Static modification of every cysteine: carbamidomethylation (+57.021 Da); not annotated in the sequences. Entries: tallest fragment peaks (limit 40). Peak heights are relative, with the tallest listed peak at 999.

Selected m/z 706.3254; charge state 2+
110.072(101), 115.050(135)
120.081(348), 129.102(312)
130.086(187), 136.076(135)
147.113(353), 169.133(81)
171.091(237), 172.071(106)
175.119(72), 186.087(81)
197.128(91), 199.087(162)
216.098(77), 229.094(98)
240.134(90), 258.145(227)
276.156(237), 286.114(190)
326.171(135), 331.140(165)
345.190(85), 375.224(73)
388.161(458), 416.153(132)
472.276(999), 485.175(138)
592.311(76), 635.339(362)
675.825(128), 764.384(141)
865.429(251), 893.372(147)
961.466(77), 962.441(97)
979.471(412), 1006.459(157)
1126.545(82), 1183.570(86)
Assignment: GGNGFNTEYPVEK
Est. probability: 90%
Formula: C62H90N16O22; Theoretical neutral mass: 1410.6416 Da; Precursor mass error: -3.8 ppm; Share of listed intensity explained: 72%; Bonds covered: 11 of 12; Protein match: Medium-chain specific acyl-CoA dehydrogenase, mitochondrial (ACADM, P11310); Species: Homo sapiens; Neutral mass: 1410.636 Da; Residues the ladder does not order: none
Matched peaks:
| m/z | ion |
|---|---|
| 115.050 | b2 |
| 120.081 | F immonium |
| 129.102 | y1-H2O |
| 130.086 | y1-NH3 |
| 136.076 | Y immonium |
| 147.113 | y1 |
| 169.133 | int. PV-CO |
| 172.071 | int. GN |
| 197.128 | int. PV |
| 216.098 | int. NT |
| 229.094 | b3 |
| 258.145 | y2-H2O |
| 276.156 | y2 |
| 286.114 | b4 |
| 326.171 | int. PVE |
| 375.224 | y3 |
| 416.153 | b5-NH3 |
| 472.276 | y4 |
| 635.339 | y5 |
| 764.384 | y6 |
| 865.429 | y7 |
| 961.466 | y8-H2O |
| 962.441 | y8-NH3 |
| 979.471 | y8 |
| 1126.545 | y9 |
| 1183.570 | y10 |

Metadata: Source organism: Homo sapiens. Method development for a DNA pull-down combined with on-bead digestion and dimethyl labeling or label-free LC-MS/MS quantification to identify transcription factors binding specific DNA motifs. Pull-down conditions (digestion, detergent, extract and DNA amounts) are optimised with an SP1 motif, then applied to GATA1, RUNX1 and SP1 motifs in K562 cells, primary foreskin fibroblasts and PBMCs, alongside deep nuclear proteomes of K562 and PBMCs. Experimental condition: material: peripheral blood mononuclear cell nuclear extract; treatment: none (nuclear proteome); extract: nuclear extract, FASP digest; method: label-free, UPS2 spike-in. Fragmented using HCD.